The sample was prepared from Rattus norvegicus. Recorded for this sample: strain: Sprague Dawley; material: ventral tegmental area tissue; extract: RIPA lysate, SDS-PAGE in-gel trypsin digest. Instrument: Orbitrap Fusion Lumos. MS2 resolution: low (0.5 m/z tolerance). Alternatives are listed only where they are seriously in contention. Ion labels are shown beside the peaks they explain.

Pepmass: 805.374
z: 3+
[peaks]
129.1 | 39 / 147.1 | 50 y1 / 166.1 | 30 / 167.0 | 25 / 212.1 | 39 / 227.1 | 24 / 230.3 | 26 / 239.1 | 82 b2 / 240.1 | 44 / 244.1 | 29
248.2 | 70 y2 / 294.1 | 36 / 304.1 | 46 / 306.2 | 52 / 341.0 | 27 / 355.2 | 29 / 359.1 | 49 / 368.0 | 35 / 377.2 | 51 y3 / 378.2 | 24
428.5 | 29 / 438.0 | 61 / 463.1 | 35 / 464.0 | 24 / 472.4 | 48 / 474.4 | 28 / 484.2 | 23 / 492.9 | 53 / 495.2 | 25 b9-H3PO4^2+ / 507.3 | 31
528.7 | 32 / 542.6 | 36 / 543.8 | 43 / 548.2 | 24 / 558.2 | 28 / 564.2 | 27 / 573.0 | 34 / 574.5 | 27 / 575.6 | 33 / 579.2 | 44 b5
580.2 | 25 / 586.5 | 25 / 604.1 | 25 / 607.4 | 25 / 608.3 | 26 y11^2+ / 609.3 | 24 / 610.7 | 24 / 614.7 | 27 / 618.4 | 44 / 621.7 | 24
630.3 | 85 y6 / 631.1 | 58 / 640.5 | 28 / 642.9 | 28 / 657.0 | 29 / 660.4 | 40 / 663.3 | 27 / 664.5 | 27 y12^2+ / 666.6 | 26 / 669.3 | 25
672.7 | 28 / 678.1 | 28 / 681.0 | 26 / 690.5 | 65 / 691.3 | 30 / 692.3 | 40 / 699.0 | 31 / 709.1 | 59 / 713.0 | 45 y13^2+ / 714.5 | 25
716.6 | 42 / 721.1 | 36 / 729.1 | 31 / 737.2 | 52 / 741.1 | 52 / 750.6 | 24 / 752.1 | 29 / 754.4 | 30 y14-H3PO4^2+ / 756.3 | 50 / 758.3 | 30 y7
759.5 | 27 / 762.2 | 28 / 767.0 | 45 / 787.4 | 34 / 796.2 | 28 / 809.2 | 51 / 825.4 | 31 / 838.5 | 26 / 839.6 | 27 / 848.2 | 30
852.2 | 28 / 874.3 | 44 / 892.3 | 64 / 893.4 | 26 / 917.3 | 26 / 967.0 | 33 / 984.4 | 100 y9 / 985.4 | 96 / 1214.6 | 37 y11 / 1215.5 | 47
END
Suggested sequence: HTEPNETT[+79.9663]PLTEPEKGPVETK (95%)
Modifications: phosphorylation on T8
Theoretical neutral mass: 2413.1050 Da
Share of listed intensity explained: 19%